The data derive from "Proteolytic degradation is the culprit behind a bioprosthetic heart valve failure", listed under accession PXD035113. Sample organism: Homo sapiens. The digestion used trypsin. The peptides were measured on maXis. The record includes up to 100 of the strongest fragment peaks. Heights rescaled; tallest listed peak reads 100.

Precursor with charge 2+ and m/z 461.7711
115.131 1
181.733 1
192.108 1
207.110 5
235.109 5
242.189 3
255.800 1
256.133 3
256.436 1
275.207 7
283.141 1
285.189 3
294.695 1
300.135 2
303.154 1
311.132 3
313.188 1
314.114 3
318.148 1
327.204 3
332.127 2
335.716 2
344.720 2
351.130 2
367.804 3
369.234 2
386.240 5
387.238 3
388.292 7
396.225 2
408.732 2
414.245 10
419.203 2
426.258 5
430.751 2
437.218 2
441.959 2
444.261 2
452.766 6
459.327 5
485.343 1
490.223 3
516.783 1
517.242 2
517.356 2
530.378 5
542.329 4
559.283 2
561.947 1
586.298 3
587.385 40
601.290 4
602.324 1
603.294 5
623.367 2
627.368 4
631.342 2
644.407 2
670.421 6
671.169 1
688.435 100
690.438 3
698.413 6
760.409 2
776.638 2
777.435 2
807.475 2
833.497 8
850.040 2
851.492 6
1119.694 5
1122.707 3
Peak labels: 275.207 y2+ | 388.292 y3+ | 459.327 y4+ | 587.385 y6+ | 688.435 y7+ | 344.720 y7++ | 851.492 y8+ | 426.258 y8++ | 235.109 b2+ | 670.421 y7-H2O+ | 335.716 y7-H2O++ | 833.497 y8-H2O+ | 318.148 b3-H2O+ | 517.242 b6-H2O+ | 207.110 a2+ | 452.766 precursor-H2O++ | 313.188 GAAI internal
Candidate: AYTGAAIKK - confident
PTMs: none; Error: -0.8 ppm; Matched intensity: 60%; Bond coverage: 6 of 8; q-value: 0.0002; Organism: Homo sapiens; Measured neutral mass: 921.528 Da; Residues whose order the peaks leave open: G4-A5